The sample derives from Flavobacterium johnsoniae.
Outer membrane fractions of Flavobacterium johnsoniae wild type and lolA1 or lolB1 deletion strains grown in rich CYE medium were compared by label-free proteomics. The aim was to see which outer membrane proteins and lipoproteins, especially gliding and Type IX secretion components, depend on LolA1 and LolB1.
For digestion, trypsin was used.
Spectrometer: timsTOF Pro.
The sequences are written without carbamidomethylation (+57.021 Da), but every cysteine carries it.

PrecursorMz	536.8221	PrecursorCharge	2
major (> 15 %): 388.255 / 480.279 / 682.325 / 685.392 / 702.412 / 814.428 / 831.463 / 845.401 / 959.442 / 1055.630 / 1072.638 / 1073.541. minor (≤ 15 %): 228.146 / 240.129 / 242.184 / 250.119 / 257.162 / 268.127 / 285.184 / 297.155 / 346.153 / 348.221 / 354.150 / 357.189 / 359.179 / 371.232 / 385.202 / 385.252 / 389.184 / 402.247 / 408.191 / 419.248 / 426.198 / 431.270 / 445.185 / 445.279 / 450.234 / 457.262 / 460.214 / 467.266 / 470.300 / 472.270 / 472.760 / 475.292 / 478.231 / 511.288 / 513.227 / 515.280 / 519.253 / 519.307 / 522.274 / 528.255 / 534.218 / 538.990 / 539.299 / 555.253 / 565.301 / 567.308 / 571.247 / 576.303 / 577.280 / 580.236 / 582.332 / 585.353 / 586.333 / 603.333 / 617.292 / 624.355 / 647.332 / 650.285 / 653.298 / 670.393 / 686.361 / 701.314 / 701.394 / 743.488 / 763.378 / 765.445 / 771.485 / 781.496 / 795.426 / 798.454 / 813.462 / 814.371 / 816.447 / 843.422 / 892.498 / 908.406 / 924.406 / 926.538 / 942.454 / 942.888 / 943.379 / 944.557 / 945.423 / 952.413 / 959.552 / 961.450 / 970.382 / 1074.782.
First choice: LKEVQSLQK
Reliability: 99%
PTMs: none
Error: +0.8 ppm
Precursor neutral mass: 1071.630 Da
Residues the ladder does not order: L7-Q8
Annotated peaks: y7 = 831.463, parent = 1072.638, y6 = 702.412, y8^2 = 480.279, y7-NH3 = 814.428, y3 = 388.255, b6 = 685.392, y4 = 475.292, y5-NH3 = 586.333, y8 = 959.552, b3 = 371.232, b8 = 926.538, b4 = 470.300, y7-H2O = 813.462, y2-H2O = 257.162, b2 = 242.184